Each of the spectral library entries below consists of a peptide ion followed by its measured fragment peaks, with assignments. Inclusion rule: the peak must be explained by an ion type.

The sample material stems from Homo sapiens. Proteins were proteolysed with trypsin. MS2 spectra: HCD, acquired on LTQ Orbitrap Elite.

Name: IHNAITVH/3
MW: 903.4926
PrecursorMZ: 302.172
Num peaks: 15
156.077 100 y1
173.129 15 internal-TV-28
201.124 4 internal-TV
223.156 3 a2
237.135 2 y2-18
251.151 44 b2
252.110 7 internal-HN
255.145 8 y2
323.146 8 internal-HNA
347.184 5 b3-18
348.168 2 b3-17
356.194 13 y3
365.194 36 b3
408.236 4 a4
436.232 14 b4
Est. probability: 99%

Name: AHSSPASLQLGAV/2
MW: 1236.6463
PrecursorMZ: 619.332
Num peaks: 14
171.113 58 y2-18
189.124 42 y2
209.104 80 b2
242.151 81 internal-LGA
299.172 23 internal-QLG
365.157 31 b4-18
367.187 48 b8-18^2
376.191 21 b8^2
383.167 23 b4
551.259 23 b6
638.291 64 b7
733.365 34 b8-18
751.374 44 b8
879.434 100 b9
Est. probability: 99%

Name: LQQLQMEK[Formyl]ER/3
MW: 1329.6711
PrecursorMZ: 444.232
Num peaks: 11
158.093 19 y1-17
175.120 100 y1
225.124 23 b2-17
242.150 75 b2
304.162 18 y2
353.183 20 b3-17
370.210 66 b3
460.250 57 y3
571.287 29 y4-18
589.296 62 y4
720.336 54 y5
Est. probability: 90%